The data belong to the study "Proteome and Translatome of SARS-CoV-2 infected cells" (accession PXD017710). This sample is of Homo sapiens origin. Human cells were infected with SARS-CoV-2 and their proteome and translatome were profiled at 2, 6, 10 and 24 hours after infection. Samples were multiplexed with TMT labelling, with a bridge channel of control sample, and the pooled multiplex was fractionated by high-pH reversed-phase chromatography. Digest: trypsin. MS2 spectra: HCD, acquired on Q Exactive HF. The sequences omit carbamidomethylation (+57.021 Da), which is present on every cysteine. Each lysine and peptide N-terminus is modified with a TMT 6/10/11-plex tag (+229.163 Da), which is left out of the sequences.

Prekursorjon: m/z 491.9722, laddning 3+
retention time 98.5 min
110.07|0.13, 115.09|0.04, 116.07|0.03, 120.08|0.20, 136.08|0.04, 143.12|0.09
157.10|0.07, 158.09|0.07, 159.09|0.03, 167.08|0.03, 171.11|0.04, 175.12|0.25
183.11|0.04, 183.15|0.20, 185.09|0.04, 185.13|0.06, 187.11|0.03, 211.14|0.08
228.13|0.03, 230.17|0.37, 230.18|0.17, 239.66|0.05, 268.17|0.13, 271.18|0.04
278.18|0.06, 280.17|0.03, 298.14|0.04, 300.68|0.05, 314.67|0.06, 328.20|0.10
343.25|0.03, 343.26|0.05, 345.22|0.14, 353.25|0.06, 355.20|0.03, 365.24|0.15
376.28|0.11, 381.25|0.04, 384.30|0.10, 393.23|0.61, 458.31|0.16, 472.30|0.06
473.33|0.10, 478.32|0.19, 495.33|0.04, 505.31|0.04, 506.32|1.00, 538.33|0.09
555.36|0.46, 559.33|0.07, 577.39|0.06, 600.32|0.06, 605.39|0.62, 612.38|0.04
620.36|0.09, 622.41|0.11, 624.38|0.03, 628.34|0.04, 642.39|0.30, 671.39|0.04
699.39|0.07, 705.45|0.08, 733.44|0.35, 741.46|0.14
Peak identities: 506.32: b2, 605.39: b3, 393.23: b1, 555.36: y5, 230.17: intact tag, 733.44: b4, 642.39: y6, 175.12: y1, 183.15: int PL-CO, 478.32: a2, 458.31: y4, 365.24: a1, 345.22: y3, 741.46: y7, 268.17: int PLG, 328.20: y3-NH3, 538.33: y5-NH3, 143.12: int LG-CO, 705.45: a4, 211.14: int PL, 158.09: y1-NH3, 157.10: int SP-CO, 577.39: a3, 278.18: y5++, 381.25: int PLGI, 171.11: int LG, 185.09: int SP, 136.08: immonium Y, 271.18: y2-NH3, 355.20: int SPLG, 228.13: int VQ, 187.11: int VS, 624.38: y6-H2O, 167.08: int SP-H2O
Rank 1: YIVQVSPLGIR (99%)
Elemental formula: C66[13C]4H117N16[15N]O17
Error: +2.0 ppm
Species: Homo sapiens
Observed mass: 1472.895 Da